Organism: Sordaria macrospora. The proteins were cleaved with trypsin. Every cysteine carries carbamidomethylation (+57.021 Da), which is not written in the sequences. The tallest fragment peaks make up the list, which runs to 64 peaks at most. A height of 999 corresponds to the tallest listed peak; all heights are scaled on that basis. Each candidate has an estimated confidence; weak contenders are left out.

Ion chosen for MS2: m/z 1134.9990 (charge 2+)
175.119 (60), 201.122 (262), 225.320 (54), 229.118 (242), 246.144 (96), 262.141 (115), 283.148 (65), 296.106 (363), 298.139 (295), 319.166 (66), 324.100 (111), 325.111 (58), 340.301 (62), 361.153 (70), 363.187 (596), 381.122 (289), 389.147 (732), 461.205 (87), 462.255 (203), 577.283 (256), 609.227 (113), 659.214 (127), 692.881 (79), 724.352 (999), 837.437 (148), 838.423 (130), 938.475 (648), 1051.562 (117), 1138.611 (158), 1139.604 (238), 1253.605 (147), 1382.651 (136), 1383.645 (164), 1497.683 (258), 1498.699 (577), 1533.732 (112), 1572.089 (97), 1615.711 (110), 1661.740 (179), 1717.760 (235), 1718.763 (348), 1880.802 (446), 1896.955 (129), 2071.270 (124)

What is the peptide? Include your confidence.
DICYGYDEDSLTIFDVTDK (very high)

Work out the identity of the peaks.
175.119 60 none
201.122 262 a2
225.320 54 none
229.118 242 b2
246.144 96 none
262.141 115 y2
283.148 65 none
296.106 363 internal CY-CO
298.139 295 none
319.166 66 none
324.100 111 internal CY
325.111 58 none
340.301 62 none
361.153 70 a3
363.187 596 y3
381.122 289 internal CYG
389.147 732 b3
461.205 87 none
462.255 203 y4
577.283 256 y5
609.227 113 b5
659.214 127 none
692.881 79 none
724.352 999 y6
837.437 148 y7
838.423 130 none
938.475 648 y8
1051.562 117 y9
1138.611 158 y10
1139.604 238 none
1253.605 147 y11
1382.651 136 y12
1383.645 164 y12 isotope
1497.683 258 y13
1498.699 577 none
1533.732 112 none
1572.089 97 none
1615.711 110 none
1661.740 179 none
1717.760 235 y15
1718.763 348 y15 isotope
1880.802 446 none
1896.955 129 none
2071.270 124 none

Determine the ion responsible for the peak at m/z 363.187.
m/z: 363.187 | Ion: y3 | Description: the last 3 residues (TDK), charge 1+

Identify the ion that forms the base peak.
Assignment for m/z 724.352: y6, i.e. the last 6 residues (FDVTDK), charge 1+.

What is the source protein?
Uncharacterized protein (SMACR_08976, A0A8S8ZDS6), residues 295 to 313.

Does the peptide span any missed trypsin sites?
Missed cleavages: none.